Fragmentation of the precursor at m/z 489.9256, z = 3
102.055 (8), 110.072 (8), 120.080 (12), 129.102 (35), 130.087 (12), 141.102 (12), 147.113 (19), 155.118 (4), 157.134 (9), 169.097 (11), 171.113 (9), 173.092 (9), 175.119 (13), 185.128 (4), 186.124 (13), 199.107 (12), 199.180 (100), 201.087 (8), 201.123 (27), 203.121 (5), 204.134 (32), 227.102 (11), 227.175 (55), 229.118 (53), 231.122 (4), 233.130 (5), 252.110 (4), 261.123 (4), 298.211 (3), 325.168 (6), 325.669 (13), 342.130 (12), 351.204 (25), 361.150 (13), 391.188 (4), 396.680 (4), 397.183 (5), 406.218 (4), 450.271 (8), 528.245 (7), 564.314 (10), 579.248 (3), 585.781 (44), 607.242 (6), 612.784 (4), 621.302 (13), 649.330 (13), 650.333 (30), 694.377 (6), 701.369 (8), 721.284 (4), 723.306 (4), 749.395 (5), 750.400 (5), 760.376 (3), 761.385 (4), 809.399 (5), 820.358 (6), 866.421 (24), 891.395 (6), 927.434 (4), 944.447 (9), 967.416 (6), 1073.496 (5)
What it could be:
1. LLAPEDQHNVFGK	99%
Formula: C66H102N18O20
Mass error: +2.2 ppm
Bond coverage: 10 of 12
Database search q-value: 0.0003
From protein: Saxitoxin and tetrodotoxin-binding protein 2 (LOC106604696, A0A1S3RTD1)
Protein's organism: Salmo salar
Interpreted peaks: y1 at 147.113, y2 at 204.134, y3 at 351.204, y4 at 450.271, y5 at 564.314, y6 at 701.369, y8 at 944.447, y9 at 1073.496, y10^2+ at 585.781, y11^2+ at 621.302, b2 at 227.175, b3 at 298.211, y1-18 at 129.102, y1-17 at 130.087, y2-18 at 186.124, y8-17 at 927.434, y9-18^2+ at 528.245, y11-17^2+ at 612.784, a2 at 199.180, AP-28 internal at 141.102, LA-28 internal at 157.134, AP internal at 169.097, LA internal at 185.128, PE-28 internal at 199.107, PE internal at 227.102, HN internal at 252.110, PED internal at 342.130, PEDQH internal at 607.242, imm(E) at 102.055, imm(H) at 110.072, imm(F) at 120.080

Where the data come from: Species sampled: Salmo salar. Serum diluted in Tris/SDS buffer, reduced with DTT, FASP clean-up, iodoacetamide alkylation, trypsin digestion, C18 StageTip desalting; 60 min C18 nanoLC gradient, Q Exactive data-dependent top-12 HCD, label-free. Conditions of this sample: material: blood serum. Proteolysis was carried out with trypsin. Instrument: Q Exactive, HCD.